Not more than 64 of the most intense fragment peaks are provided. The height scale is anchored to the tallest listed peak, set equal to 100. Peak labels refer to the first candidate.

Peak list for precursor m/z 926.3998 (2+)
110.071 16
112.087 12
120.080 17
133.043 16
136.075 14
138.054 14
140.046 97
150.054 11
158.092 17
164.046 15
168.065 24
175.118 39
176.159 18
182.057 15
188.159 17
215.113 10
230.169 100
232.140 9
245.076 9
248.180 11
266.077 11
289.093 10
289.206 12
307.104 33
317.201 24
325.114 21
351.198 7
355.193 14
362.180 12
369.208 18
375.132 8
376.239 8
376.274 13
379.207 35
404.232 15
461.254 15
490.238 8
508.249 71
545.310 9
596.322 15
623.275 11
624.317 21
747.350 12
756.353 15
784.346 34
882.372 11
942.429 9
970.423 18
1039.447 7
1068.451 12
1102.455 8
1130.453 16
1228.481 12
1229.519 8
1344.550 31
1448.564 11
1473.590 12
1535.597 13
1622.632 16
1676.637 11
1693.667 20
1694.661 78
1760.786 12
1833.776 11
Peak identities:
  175.118 y1
  232.140 y2
  379.207 y3
  508.249 y4
  623.275 y5
  882.372 y7
  1068.451 y8
  1228.481 y9
  1448.564 y11
  1535.597 y12
  317.201 b1
  404.232 b2
  461.254 b3
  624.317 b4
  784.346 b5
  970.423 b6
  1130.453 b7
  1229.519 b8
  1344.550 b9
  1473.590 b10
  158.092 y1-NH3
  215.113 y2-NH3
  362.180 y3-NH3
  490.238 y4-H2O
  289.206 a1
  376.239 a2
  596.322 a4
  756.353 a5
  942.429 a6
  1102.455 a7
  245.076 internal-DE
  375.132 internal-C(+57.02)VD
  112.087 immonium R-NH3
  120.080 immonium F
  133.043 immonium C(cam)
  136.075 immonium Y
  230.169 tag ion
Peptide: (+229.16)-SSGYC(+57.02)WC(+57.02)VDEFGR
Conf.: very high
Modified residues: a TMT 6/10/11-plex tag on the N-terminus, carbamidomethylation on C5 and carbamidomethylation on C7 | Chemical formula: C77[13C]4H115N20[15N]O25S2 | Calculated mass: 1850.7919 Da | Precursor mass error: -3.7 ppm | Intensity explained: 57% | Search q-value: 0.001 | Source protein: Thyroglobulin type-1 domain-containing protein (NEMVEDRAFT_v1g107376, A7S7B7) | Protein's organism: Nematostella vectensis | Termini: one end was not made by the enzyme

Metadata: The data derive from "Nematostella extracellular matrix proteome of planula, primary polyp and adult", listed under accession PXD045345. Taxonomy: Nematostella vectensis. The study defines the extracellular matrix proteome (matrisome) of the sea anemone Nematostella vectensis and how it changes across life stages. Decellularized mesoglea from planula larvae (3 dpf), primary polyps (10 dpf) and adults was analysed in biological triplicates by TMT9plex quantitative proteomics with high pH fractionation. Conditions of this sample: material: decellularized mesoglea (extracellular matrix). Digested with trypsin. The experiment used Q Exactive as its mass spectrometer.